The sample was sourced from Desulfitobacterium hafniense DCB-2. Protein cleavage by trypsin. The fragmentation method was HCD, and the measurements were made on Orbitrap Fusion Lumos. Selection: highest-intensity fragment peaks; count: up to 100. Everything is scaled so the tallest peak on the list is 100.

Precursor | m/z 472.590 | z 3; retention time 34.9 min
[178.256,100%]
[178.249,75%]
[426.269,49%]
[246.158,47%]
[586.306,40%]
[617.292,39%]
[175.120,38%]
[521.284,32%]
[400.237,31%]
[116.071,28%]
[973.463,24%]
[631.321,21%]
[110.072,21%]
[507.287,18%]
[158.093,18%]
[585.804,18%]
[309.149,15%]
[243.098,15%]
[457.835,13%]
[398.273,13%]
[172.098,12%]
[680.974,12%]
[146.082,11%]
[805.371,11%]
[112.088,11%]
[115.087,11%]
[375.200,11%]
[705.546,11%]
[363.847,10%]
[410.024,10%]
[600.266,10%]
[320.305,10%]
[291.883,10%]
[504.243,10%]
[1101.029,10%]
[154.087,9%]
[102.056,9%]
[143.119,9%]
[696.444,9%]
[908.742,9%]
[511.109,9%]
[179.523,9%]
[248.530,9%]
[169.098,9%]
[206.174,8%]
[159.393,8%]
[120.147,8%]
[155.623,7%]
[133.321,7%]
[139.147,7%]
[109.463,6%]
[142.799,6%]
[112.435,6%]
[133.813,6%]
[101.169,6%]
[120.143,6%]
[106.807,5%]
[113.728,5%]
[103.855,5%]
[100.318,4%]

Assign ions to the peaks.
{"Imm-E": 102.056, "Imm-R-NH3": 112.088, "y1-NH3": 158.093, "y1": 175.120, "y2": 246.158, "y5++": 309.149, "y3": 375.200, "b6++": 400.237, "b2-NH3": 426.269, "y4": 504.243, "b8++": 521.284, "b9++": 585.804, "y5-NH3": 600.266, "y5": 617.292, "y7": 805.371, "y9": 973.463}

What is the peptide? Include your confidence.
[TMT6plex]-GRPASTP[Oxidation]EEAR [90%]

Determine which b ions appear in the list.
b6, b8 and b9.

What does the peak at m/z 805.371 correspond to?
Identity of m/z 805.371: y7 - the last 7 residues (STPEEAR), charge 1+.

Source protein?
Succinate--CoA ligase (ADP-forming) (Dhaf_3089, B8G051), residues 23 to 33.